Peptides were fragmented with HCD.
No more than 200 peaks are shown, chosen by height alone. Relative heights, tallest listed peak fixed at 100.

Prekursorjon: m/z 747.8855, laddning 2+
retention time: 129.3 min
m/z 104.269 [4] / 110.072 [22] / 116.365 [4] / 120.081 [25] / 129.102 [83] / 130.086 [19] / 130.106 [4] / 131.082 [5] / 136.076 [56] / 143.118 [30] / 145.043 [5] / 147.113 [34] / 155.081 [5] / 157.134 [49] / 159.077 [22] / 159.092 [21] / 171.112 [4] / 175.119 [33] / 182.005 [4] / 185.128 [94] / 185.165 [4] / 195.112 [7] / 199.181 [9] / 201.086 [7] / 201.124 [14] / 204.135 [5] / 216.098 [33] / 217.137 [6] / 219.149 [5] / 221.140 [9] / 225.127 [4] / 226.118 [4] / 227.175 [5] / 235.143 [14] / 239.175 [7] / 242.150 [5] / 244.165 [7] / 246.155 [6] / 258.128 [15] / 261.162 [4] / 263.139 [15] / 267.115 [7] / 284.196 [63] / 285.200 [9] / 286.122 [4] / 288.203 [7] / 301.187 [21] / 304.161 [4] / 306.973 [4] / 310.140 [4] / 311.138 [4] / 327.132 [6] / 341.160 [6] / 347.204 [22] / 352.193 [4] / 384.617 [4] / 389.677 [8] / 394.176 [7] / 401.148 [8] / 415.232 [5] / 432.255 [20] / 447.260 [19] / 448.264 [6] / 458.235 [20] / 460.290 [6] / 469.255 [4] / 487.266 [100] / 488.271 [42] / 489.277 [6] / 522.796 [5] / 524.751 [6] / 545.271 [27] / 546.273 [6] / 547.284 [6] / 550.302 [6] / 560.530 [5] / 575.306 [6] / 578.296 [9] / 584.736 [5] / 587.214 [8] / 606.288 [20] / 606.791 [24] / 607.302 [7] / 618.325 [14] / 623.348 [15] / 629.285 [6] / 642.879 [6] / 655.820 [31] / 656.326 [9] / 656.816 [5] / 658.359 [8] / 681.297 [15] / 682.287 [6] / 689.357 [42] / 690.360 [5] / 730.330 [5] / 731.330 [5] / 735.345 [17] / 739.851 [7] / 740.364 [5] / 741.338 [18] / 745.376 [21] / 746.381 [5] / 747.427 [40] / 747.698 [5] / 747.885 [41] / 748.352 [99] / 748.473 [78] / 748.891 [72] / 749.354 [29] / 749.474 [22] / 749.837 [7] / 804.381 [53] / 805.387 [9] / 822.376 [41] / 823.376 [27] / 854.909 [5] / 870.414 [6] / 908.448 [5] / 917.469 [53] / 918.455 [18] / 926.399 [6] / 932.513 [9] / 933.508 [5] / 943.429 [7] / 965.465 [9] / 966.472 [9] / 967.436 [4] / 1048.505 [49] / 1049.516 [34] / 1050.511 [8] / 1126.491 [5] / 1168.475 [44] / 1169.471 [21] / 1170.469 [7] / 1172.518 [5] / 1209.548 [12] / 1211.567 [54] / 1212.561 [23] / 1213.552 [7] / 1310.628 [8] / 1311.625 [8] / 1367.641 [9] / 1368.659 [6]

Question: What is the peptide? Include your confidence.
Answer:
  AIVYMIDAADREK (confidence 99%)

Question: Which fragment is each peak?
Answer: y1-H2O = 129.102, y1-NH3 = 130.086, y1-H2O iso1 = 130.106, Imm-Y = 136.076, y1 = 147.113, a2 = 157.134, b2 = 185.128, internal VY-CO = 235.143, internal VY = 263.139, b3 = 284.196, b3 iso1 = 285.200, y7-NH3(2+) = 394.176, y3-NH3 = 415.232, y3 = 432.255, b4 = 447.260, b4 iso1 = 448.264, y9(2+) = 524.751, y4 = 547.284, a5 = 550.302, b5 = 578.296, y10(2+) = 606.288, y10(2+) iso1 = 606.791, y5 = 618.325, y11(2+) = 655.820, y11(2+) iso1 = 656.326, y6 = 689.357, y6 iso1 = 690.360, prec(2+) = 747.885, y7 = 804.381, y7 iso1 = 805.387, y8 = 917.469, y9 = 1048.505, y9 iso1 = 1049.516, y9 iso2 = 1050.511, y10 = 1211.567, y10 iso1 = 1212.561, y11 = 1310.628, y11 iso1 = 1311.625